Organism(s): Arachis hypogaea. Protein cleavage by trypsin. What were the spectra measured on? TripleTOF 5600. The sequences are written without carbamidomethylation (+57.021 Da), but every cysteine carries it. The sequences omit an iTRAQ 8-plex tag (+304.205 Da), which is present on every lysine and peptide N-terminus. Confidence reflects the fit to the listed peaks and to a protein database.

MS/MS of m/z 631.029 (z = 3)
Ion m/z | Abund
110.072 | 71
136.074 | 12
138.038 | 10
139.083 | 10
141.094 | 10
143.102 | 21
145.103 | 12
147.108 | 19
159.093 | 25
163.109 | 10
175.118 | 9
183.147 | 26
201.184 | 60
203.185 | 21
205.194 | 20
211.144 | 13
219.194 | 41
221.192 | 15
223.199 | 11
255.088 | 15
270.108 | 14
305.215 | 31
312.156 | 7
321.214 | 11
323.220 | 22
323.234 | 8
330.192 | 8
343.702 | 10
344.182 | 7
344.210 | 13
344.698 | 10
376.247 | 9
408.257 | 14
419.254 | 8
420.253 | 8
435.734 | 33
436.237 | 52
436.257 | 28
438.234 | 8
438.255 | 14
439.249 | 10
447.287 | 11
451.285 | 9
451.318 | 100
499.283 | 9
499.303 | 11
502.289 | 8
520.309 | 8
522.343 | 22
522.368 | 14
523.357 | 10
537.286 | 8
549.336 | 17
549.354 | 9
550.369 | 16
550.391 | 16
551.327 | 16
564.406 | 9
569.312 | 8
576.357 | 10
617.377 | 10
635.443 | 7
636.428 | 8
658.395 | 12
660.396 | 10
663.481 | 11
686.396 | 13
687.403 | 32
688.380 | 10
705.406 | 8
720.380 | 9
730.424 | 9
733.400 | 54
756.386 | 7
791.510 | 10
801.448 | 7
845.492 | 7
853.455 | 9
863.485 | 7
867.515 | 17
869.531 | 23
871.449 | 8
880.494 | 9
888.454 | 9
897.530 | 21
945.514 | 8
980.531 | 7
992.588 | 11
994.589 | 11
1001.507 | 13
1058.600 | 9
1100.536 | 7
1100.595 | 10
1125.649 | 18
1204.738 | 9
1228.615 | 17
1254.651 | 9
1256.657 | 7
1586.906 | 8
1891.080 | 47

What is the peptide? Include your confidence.
EGLEHMVQLVK (prob. 0.95)

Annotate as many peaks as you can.
immonium H at 110.07 | whole tag at 305.22 | b5++ at 435.73 | y1 at 451.32 | y2 at 550.39 | a3 at 576.36 | y3 at 663.48 | a4 at 705.41 | b4 at 733.40 | b6 at 1001.51 | b8 at 1228.62 | parent at 1891.08

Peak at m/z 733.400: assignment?
Assignment for m/z 733.400: b4, i.e. the first 4 residues (EGLE), charge 1+.

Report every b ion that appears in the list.
b4, b5, b6 and b8.